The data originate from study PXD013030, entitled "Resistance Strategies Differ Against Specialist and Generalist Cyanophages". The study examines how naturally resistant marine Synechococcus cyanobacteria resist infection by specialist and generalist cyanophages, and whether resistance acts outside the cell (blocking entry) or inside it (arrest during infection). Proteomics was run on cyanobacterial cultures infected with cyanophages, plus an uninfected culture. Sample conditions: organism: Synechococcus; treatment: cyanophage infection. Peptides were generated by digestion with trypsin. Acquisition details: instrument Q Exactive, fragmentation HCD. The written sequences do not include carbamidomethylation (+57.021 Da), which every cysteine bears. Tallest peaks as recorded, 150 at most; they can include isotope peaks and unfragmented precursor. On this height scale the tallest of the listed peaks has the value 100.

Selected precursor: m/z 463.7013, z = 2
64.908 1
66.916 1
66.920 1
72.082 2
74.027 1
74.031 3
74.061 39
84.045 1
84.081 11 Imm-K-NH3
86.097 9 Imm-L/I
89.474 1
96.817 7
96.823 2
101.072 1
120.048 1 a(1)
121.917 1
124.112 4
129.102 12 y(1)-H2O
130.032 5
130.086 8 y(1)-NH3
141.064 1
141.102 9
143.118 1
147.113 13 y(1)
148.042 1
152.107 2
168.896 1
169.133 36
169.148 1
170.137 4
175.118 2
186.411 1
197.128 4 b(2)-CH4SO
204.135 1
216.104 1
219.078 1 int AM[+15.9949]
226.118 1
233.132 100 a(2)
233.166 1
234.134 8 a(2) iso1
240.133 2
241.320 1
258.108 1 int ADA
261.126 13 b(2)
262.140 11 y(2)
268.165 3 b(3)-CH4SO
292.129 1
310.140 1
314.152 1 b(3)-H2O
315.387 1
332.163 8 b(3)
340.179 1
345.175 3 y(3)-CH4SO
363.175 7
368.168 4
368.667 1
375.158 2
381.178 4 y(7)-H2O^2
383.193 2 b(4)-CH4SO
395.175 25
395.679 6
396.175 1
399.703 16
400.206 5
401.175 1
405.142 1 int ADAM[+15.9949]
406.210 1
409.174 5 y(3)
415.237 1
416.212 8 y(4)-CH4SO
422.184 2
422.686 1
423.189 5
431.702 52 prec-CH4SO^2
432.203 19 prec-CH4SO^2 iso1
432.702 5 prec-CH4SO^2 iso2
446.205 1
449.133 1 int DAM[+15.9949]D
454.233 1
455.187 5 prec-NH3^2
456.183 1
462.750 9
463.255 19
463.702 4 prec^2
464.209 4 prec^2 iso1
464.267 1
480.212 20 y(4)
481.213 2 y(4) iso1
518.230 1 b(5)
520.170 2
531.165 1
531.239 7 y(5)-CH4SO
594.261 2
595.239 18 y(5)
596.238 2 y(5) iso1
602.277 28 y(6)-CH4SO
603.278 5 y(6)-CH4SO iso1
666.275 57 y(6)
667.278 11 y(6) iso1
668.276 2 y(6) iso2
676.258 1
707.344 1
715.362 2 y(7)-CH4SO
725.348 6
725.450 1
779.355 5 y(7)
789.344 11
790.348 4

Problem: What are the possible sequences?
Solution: M[+15.9949]IADAM[+15.9949]DK
Confidence: confident, 99%

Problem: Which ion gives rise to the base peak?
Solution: The annotation at m/z 233.132 is a(2), which stands for the first 2 residues (MI), charge 1+, minus CO.

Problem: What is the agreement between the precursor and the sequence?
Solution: The expected m/z is 463.7015, making the error -0.5 ppm.

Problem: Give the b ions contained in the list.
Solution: b2, b3 and b5.

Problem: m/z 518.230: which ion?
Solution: Peak at m/z 518.230, assigned b(5): the first 5 residues (MIADA), charge 1+.